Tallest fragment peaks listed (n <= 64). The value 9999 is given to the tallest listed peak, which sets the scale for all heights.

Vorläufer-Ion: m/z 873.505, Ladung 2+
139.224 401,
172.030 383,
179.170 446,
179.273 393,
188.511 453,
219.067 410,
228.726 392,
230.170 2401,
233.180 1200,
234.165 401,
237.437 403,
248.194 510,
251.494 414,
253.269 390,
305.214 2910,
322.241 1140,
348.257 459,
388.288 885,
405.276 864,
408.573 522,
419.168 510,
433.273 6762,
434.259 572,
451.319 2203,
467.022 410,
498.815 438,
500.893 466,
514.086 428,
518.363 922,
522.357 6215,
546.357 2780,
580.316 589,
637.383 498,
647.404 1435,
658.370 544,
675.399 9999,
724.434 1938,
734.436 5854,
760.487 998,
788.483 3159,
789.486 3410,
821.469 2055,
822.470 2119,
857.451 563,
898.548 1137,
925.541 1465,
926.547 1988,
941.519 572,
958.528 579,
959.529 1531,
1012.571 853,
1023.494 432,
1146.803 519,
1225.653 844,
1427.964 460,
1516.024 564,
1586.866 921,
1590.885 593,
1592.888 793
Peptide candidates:
1) (+304.21)-QLEIHSPDAK(+304.21), near certain, 99%
PTMs: a TMTpro tag on the N-terminus and a TMTpro tag on K10
Molecular formula: C65[13C]14H130N16[15N]4O23
Share of listed intensity explained: 63%
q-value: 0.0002
Species: Rattus norvegicus
Precursor neutral mass: 1744.995 Da
Fragment assignments: [(305.214, "cleaved tag"), (405.276, "a1"), (433.273, "b1"), (451.319, "y1"), (518.363, "a2"), (522.357, "y2"), (546.357, "b2"), (637.383, "y3"), (647.404, "a3"), (658.370, "b3-NH3"), (675.399, "b3"), (734.436, "y4"), (760.487, "a4"), (788.483, "b4"), (821.469, "y5"), (822.470, "y5 isotope"), (925.541, "b5"), (958.528, "y6"), (1012.571, "b6")]

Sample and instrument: The sample originates from Rattus norvegicus. Recorded for this sample: material: whole brain. Enzyme: trypsin. Spectra were recorded on Orbitrap Fusion using HCD fragmentation.